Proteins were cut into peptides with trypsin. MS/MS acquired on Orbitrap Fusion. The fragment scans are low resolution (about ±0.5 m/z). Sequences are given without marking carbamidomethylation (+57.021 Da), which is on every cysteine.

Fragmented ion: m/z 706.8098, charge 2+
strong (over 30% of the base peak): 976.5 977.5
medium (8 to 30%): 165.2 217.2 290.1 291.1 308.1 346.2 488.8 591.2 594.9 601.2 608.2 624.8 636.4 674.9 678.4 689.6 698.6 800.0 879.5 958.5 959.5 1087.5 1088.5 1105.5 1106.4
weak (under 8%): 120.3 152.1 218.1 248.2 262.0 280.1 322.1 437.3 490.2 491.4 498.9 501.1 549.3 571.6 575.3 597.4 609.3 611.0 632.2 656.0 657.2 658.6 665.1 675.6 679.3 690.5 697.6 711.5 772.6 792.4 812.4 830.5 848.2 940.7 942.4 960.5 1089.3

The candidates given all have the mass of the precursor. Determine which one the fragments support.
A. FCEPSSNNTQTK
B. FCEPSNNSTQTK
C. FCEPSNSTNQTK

(C)

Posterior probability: 99%
Ions assigned:
  248.2 y(2)
  490.2 y(4)
  591.2 y(5)
  678.4 y(6)
  792.4 y(7)
  879.5 y(8)
  976.5 y(9)
  488.8 y(9)^2+
  1105.5 y(10)
  308.1 b(2)
  437.3 b(3)
  958.5 y(9)-18
  959.5 y(9)-17
  1087.5 y(10)-18
  290.1 b(2)-18
  280.1 a(2)
  698.6 precursor-17^2+
  679.3 y(6) 13C
  960.5 y(9)-17 13C
  977.5 y(9) 13C
  1106.4 y(10) 13C